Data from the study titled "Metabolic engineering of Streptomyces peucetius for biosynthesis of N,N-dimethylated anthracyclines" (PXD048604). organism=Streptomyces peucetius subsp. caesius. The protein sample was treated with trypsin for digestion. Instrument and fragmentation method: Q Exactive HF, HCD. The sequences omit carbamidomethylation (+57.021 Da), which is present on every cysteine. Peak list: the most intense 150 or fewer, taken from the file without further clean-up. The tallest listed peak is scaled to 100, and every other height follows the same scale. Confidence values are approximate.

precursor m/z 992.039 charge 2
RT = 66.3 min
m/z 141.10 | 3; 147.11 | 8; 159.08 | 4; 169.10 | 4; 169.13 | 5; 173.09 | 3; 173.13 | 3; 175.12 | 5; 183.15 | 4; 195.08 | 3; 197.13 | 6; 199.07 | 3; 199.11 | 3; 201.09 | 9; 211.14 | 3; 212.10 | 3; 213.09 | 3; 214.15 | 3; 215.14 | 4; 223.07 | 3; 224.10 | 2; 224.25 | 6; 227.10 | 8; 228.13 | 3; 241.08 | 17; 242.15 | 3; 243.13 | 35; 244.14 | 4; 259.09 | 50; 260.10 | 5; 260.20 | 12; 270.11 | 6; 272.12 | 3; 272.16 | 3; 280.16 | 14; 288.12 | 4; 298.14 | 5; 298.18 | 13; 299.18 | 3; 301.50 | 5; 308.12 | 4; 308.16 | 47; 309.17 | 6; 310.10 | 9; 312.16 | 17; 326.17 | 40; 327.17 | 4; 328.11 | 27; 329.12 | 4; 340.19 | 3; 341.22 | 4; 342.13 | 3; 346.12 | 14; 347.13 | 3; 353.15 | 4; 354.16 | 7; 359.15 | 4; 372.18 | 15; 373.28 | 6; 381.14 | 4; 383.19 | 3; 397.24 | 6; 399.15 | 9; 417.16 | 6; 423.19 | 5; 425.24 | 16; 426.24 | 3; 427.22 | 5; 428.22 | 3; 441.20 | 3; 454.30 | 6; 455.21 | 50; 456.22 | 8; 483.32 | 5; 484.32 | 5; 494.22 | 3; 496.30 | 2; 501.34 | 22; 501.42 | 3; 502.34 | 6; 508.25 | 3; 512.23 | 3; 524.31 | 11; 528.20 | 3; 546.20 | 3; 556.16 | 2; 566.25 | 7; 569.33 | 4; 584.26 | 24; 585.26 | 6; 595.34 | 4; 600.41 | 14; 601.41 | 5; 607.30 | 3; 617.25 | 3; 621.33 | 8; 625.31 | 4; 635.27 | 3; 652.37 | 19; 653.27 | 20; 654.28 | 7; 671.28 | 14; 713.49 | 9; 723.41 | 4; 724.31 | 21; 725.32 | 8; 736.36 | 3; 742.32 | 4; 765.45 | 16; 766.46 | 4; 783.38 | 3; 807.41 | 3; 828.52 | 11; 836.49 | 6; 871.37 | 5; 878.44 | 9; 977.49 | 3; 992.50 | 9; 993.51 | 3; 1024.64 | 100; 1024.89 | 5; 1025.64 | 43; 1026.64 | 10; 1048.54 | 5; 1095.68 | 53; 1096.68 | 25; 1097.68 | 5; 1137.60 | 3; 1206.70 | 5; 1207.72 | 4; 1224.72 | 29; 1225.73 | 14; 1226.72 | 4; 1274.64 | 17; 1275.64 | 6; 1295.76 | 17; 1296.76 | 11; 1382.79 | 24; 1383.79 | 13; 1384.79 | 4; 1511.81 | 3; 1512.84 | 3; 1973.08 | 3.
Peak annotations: 147.11 y1; 260.20 y2; 373.28 y3; 501.34 y4; 600.41 y5; 713.49 y6; 828.52 y7; 1024.64 y9; 1095.68 y10; 1224.72 y11; 1295.76 y12; 1382.79 y13; 484.32 y4-NH3; 1206.70 y11-H2O; 212.10 b2-H2O; 213.09 b2-NH3; 326.17 b3-NH3; 455.21 b4-NH3; 584.26 b5-NH3; 671.28 b6-NH3; 742.32 b7-NH3; 871.37 b8-NH3; 141.10 internal AP-CO; 159.08 internal SA; 169.10 internal AP; 169.13 internal PV-CO; 173.09 internal AE-CO; 197.13 internal PV; 201.09 internal AE; 214.15 internal QI-CO; 215.14 internal TI; 228.13 internal VQ; 241.08 internal EE-H2O; 242.15 internal QI; 243.13 internal IE; 259.09 internal EE; 270.11 internal ESA-H2O; 272.12 internal AEA; 288.12 internal ESA; 298.14 internal EAP; 312.16 internal PVD; 328.11 internal EES-H2O; 341.22 internal IVQ; 346.12 internal EES; 354.16 internal IEE-H2O; 372.18 internal IEE; 383.19 internal APVD; 417.16 internal EESA; 425.24 internal PVDI; 454.30 internal IVQI; 524.31 internal PVDIV; 652.37 internal PVDIVQ; 244.14 internal IE 13C; 260.10 internal EE 13C; 327.17 b3-NH3 13C; 329.12 internal EES-H2O 13C; 347.13 internal EES 13C; 426.24 internal PVDI 13C; 456.22 b4-NH3 13C; 502.34 y4 13C; 585.26 b5-NH3 13C; 601.41 y5 13C; 1025.64 y9 13C; 1026.64 y9 13C2; 1096.68 y10 13C; 1097.68 y10 13C2; 1225.73 y11 13C; 1296.76 y12 13C; 1383.79 y13 13C; 1384.79 y13 13C2
Peptide matches:
1. QTIEESAEAPVDIVQILK (99%)
PTMs: none
Molecular formula: C87H147N21O31
Matched intensity: 69%
Bonds covered: 12 of 17
Neutral mass: 1982.063 Da